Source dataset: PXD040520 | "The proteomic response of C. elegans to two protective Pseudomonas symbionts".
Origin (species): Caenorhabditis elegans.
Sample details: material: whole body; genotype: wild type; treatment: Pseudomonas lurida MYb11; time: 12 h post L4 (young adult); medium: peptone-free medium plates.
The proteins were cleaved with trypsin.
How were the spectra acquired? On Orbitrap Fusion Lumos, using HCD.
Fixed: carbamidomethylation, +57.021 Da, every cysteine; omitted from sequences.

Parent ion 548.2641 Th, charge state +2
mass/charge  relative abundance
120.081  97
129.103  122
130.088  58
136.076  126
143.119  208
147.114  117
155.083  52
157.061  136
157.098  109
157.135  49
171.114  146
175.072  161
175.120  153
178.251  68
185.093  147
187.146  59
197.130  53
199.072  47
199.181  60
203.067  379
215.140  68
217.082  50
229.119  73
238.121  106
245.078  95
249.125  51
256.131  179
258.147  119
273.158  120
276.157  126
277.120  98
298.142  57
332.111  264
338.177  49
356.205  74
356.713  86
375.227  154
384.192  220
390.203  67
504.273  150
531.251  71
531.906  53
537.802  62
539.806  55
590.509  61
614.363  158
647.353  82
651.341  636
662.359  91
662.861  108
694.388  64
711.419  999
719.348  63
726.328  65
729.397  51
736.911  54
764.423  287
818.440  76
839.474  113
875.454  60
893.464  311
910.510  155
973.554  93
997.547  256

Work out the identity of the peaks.
y5 = 651.34, b2 = 203.07, y7 = 893.46, y6 = 764.42, b3 = 332.11, a2 = 175.07, y3 = 375.23, y4 = 504.27, y2 = 276.16, y1-H2O = 129.10, y2-H2O = 258.15, y1 = 147.11, imm F = 120.08, int(EIF) = 390.20, y7-H2O = 875.45, y1-NH3 = 130.09

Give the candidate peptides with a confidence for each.
SDEIFEVEK
Confidence: very high

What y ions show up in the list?
y1, y2, y3, y4, y5, y6 and y7.